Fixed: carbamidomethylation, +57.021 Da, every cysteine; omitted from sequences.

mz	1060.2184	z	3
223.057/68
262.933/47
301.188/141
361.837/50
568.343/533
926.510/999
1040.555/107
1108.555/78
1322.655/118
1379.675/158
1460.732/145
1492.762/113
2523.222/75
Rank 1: ETGLTHEQLVDVGILIGTDFNPGGFPGIGPK - strong
Mods: none; Chemical formula: C144H224N36O45; Theoretical neutral mass: 3177.6346 Da; Matched intensity: 91%; Bonds covered: 9 of 30
Fragment ions:
| m/z | ion |
|---|---|
| 926.510 | y(10) |
| 568.343 | y(6) |
| 1379.675 | b(13) |
| 1460.732 | y(15) |
| 301.188 | y(3) |
| 1322.655 | b(12) |
| 1492.762 | b(14) |
| 1040.555 | y(11) |
| 1108.555 | b(10) |

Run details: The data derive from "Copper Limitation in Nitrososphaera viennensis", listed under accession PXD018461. Sampled organism(s): Nitrososphaera viennensis EN76. Sample details: strain: EN76; material: cells; treatment: copper limitation (TETA chelator); time: 13 days; extract: TRIzol protein extract. Digestion of the proteins employed trypsin. For these measurements the instrument was Q Exactive Plus. Where isotope peaks gave a fragment's charge, it was converted to its singly charged m/z.